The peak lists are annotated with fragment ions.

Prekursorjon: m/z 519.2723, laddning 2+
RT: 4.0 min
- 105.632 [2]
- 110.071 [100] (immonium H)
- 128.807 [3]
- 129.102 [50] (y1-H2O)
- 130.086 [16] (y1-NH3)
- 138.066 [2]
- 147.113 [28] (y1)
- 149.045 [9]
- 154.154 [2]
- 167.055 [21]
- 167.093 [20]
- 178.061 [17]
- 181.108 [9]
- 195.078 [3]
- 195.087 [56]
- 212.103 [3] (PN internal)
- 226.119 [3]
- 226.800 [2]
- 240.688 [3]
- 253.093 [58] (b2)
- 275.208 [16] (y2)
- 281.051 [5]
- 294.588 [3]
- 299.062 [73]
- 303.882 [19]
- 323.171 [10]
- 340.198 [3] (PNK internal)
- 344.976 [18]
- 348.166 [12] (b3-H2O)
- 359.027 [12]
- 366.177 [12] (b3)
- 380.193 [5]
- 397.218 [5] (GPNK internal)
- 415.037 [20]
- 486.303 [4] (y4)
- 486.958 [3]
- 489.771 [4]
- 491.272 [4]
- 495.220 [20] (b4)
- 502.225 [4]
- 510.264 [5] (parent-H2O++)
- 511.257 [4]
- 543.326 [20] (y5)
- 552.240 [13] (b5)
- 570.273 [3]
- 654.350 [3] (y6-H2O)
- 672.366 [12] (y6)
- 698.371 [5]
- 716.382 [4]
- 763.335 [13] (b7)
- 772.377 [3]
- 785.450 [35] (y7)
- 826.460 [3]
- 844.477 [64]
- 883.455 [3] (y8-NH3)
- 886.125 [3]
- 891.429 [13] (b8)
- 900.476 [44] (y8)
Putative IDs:
1. HDLEGPNKK 99%
Modified residues: none; Calculated mass: 1036.5302 Da; Mass error: -0.1 ppm; Intensity explained: 54%; Bonds covered: 7 of 8; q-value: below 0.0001; Neutral mass: 1036.530 Da; Stretches of unproven order: P6-N7

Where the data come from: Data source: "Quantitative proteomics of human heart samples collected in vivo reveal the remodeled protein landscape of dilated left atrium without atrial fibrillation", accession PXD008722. Sampled organism(s): Homo sapiens. Sample conditions: material: right atrium biopsy; clinical group: mitral valve regurgitation; fraction: 6. Proteolysis was carried out with trypsin. The spectra come from Q Exactive, and fragmentation was by HCD.